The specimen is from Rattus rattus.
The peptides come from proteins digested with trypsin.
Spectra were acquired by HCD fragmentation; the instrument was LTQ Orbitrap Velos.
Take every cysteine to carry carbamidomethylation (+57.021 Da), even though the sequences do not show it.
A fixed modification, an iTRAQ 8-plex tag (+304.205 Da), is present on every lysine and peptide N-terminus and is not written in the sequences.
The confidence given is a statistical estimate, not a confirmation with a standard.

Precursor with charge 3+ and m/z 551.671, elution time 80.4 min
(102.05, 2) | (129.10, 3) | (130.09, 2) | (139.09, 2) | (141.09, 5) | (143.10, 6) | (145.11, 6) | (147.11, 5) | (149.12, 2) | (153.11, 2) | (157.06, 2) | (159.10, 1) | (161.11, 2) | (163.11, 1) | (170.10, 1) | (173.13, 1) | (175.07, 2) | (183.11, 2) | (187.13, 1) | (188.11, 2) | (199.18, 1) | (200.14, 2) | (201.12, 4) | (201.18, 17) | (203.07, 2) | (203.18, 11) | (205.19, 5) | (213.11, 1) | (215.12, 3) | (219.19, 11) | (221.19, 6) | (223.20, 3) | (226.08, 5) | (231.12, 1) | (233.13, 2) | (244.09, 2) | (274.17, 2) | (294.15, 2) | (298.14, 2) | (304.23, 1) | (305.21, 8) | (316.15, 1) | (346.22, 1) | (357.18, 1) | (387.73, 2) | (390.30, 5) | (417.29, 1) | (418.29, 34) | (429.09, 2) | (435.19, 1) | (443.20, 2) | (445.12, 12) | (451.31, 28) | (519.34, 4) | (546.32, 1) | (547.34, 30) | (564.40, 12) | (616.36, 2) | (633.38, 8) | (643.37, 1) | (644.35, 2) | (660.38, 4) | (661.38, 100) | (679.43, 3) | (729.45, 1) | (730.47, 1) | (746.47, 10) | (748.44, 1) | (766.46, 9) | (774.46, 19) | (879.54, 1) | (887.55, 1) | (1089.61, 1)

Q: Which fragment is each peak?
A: imm E (102.05), internal IS-CO (173.13), internal SD-CO (175.07), internal IS-H2O (183.11), internal IS (201.12), internal SD (203.07), internal EN-H2O (226.08), internal EN (244.09), internal ISD-H2O (298.14), whole tag (305.21), internal ISD (316.15), internal ENI (357.18), a1 (390.30), b1 (418.29), y1 (451.31), a2 (519.34), b2 (547.34), y2 (564.40), a3 (633.38), b3-H2O (643.37), b3-NH3 (644.35), b3 (661.38), y3 (679.43), a4 (746.47), y4-H2O (748.44), y4 (766.46), b4 (774.46), y5 (879.54), b5 (887.55), b7 (1089.61)

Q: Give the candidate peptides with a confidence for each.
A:
- LENIISDLK, 0.99

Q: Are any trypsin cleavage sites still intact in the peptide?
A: There are none.

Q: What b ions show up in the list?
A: b1, b2, b3, b4, b5 and b7.

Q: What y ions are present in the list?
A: y1, y2, y3, y4 and y5.

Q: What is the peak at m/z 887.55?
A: m/z 887.55 is labelled b5, which refers to the first 5 residues (LENII), charge 1+.